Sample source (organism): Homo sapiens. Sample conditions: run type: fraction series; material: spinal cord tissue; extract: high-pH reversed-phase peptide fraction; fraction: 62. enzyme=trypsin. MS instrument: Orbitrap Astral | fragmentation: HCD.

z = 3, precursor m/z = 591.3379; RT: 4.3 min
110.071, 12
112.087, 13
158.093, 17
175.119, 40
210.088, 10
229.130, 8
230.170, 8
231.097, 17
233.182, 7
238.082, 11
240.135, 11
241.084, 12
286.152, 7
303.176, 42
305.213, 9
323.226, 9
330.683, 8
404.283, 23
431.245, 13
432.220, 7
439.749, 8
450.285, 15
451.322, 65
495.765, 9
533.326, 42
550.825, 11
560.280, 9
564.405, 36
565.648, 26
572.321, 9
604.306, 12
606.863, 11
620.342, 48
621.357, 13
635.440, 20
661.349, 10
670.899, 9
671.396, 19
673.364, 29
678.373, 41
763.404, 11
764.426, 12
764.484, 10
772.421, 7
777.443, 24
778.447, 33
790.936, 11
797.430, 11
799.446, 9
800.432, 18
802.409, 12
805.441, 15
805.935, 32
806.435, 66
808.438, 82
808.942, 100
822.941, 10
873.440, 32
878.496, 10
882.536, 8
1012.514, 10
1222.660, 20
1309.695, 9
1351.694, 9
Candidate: [+304.2071]-VEPLRAELQEGAR
Certainty: near certain
Formula: C70[13C]7H131N21[15N]2O24
Calculated monoisotopic mass: 1770.9913 Da
Backbone bonds with an ion: 9 of 12
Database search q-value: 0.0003
From protein: Apolipoprotein A-I (APOA1, P02647)
Position in protein: 143-155
Protein's organism: Homo sapiens
Neutral mass: 1770.992 Da
Order not shown by the fragments: P3-R5, G11-A12
Interpreted peaks: 175.119 is y1, 303.176 is y3, 432.220 is y4, 560.280 is y5, 673.364 is y6, 802.409 is y7, 873.440 is y8, 620.342 is y11++, 404.283 is b1, 533.326 is b2, 450.285 is b5++, 606.863 is b8++, 670.899 is b9++, 799.446 is b12++, 158.093 is y1-NH3, 229.130 is y2-NH3, 286.152 is y3-NH3, 1012.514 is y9-NH3, 1222.660 is y11-NH3, 1351.694 is y12-NH3, 882.536 is b5-NH3, 790.936 is b12-NH3++, 112.087 is imm R-NH3, 305.213 is cleaved tag